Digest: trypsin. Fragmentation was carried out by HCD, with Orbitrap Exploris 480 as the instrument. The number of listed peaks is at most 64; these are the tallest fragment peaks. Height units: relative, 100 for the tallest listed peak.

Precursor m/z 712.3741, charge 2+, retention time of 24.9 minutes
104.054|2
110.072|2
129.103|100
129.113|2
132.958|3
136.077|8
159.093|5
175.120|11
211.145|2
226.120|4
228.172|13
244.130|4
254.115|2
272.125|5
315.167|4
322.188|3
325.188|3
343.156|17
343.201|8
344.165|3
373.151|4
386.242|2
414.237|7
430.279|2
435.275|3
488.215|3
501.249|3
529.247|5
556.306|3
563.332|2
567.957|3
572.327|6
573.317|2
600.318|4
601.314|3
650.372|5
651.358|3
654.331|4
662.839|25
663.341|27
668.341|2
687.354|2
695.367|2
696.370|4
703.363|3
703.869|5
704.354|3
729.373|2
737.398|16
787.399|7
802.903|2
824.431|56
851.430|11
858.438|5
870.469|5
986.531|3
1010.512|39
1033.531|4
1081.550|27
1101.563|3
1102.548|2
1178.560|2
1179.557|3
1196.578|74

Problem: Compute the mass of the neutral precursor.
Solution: In daltons, 1422.734, from (m/z − 1.00728) × 2.

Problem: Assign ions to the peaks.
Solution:
175.12,y1 +R
322.19,y2 +F
435.28,y3 +L
563.33,y4 +Q
650.37,y5 +S
737.40,y6 +S
824.43,y7 +S
1010.51,y8 +W
1081.55,y9 +A
1196.58,y10 +D
662.84,y11^2+ +K
228.17,b2 +VK
343.20,b3 +D
414.24,b4 +A
600.32,b5 +W
687.35,b6 +S
1102.55,b10
1178.56,y10-H2O
1179.56,y10-NH3
654.33,y11-NH3^2+
211.15,b2-NH3
325.19,b3-H2O
386.24,a4
572.33,a5
703.36,parent-H2O^2+
703.87,parent-NH3^2+
244.13,internal KD
315.17,internal KDA
373.15,internal DAW
501.25,internal KDAW
129.11,Imm-R
159.09,Imm-W
663.34,y11^2+ iso1

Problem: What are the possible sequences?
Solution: VKDAWSSSQLFR
Reliability: 99%

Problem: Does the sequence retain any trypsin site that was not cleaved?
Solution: 1 in total, after K2.

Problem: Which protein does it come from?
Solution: Periplasmic [NiFe] hydrogenase large subunit (C3Y92_13770, A0A4V0YR16, Solidesulfovibrio carbinolicus), residues 39 to 50.

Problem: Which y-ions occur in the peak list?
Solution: y1, y2, y3, y4, y5, y6, y7, y8, y9, y10 and y11.

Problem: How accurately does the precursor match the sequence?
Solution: Computed m/z 712.3701, giving +5.7 ppm error.